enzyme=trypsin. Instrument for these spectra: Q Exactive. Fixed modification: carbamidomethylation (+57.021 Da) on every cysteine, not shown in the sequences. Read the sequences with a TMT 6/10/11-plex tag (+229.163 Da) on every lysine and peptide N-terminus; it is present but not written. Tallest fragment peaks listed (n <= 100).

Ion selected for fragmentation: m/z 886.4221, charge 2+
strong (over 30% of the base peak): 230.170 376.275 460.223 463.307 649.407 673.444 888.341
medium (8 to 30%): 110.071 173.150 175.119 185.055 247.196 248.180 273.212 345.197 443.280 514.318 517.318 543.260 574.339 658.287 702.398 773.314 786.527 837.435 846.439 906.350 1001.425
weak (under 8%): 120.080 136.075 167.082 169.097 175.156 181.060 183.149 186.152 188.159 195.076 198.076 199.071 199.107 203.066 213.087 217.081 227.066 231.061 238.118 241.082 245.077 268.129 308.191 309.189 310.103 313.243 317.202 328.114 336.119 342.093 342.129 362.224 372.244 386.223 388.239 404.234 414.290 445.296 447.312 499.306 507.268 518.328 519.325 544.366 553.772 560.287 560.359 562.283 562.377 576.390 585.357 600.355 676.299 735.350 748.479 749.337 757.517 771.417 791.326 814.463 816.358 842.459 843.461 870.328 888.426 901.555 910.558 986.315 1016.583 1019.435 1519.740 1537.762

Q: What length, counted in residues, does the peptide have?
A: 11 residues.

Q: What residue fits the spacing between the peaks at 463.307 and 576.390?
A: A difference of 113.083 is observed; it matches leucine or isoleucine (L/I), residue mass 113.084.

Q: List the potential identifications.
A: DDT[Phospho]DDDLPISK
Est. probability: 99%

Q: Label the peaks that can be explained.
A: 230.170 tag ion, 463.307 y2, 673.444 y4, 888.341 b6-98, 376.275 y1, 460.223 b2, 345.197 b1, 786.527 y5, 837.435 precursor-98^2, 543.260 b3-98, 773.314 b5-98, 1001.425 b7-98, 658.287 b4-98, 231.061 int(DD), 901.555 y6, 1016.583 y7, 317.202 a1, 445.296 y2-18, 203.066 int(DD-28), 576.390 y3, 986.315 b6

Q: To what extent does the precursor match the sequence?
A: The calculated m/z is 886.4238, so the error is -1.9 ppm.

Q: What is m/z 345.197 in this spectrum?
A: The signal at m/z 345.197 is annotated b1: the first residue (D), charge 1+.

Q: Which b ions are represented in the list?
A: b1, b2 and b6.

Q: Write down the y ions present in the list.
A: y1, y2, y3, y4, y5, y6 and y7.